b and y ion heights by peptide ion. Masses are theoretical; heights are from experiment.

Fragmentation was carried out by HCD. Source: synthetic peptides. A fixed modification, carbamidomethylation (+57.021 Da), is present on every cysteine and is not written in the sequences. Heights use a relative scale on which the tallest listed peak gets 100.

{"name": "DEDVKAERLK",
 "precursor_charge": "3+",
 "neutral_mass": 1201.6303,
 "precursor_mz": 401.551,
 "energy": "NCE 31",
 "msms": [[147.113, 13, "y1"], [208.653, 2, "y3(2+)"], [245.077, 35, "b2"], [260.197, 3, "y2"], [273.174, 2, "y4(2+)"], [308.692, 26, "y5(2+)"], [360.104, 11, "b3"], [372.740, 72, "y6(2+)"], [416.298, 9, "y3"], [422.274, 60, "y7(2+)"], [472.228, 3, "b8(2+)"], [479.788, 100, "y8(2+)"], [528.770, 1, "b9(2+)"], [544.309, 24, "y9(2+)"], [545.341, 20, "y4"], [616.378, 87, "y5"], [744.473, 27, "y6"]]}

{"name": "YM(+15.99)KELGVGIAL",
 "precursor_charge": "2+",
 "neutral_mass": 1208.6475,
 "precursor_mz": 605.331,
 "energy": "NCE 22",
 "msms": [[132.102, 12, "y1"], [203.139, 65, "y2"], [311.106, 12, "b2"], [316.223, 3, "y3"], [373.245, 17, "y4"], [439.201, 2, "b3"], [447.723, 12, "b8(2+)"], [504.265, 67, "b9(2+)"], [529.334, 11, "y6"], [539.784, 100, "b10(2+)"], [568.244, 6, "b4"], [642.419, 4, "y7"], [681.328, 18, "b5"], [738.349, 7, "b6"], [771.461, 2, "y8"], [837.417, 39, "b7"], [894.439, 27, "b8"], [899.556, 25, "y9"], [1007.523, 60, "b9"], [1046.591, 2, "y10"], [1078.560, 11, "b10"]]}

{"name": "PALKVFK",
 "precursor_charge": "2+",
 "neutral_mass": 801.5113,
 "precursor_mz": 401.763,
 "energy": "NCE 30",
 "msms": [[147.113, 43, "y1"], [169.097, 56, "b2"], [282.181, 20, "b3"], [294.181, 36, "y2"], [328.710, 3, "b6(2+)"], [353.237, 9, "y6(2+)"], [393.250, 38, "y3"], [410.276, 17, "b4"], [509.345, 16, "b5"], [521.345, 27, "y4"], [634.429, 58, "y5"], [656.413, 13, "b6"], [705.466, 100, "y6"]]}

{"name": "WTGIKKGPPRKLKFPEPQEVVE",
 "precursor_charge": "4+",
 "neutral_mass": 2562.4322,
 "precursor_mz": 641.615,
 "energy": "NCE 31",
 "msms": [[148.060, 90, "y1"], [247.129, 39, "y2"], [288.134, 6, "b2"], [345.156, 2, "b3"], [458.240, 2, "b4"], [622.037, 5, "b16(3+)"], [654.388, 1, "b17(3+)"], [697.074, 14, "b18(3+)"], [714.430, 2, "b6"], [740.088, 86, "b19(3+)"], [740.435, 95, "y19(3+)"], [773.111, 100, "b20(3+)"], [806.134, 18, "b21(3+)"], [819.504, 1, "b14(2+)"], [932.551, 8, "b16(2+)"], [1110.149, 2, "y19(2+)"], [1159.163, 1, "b20(2+)"]]}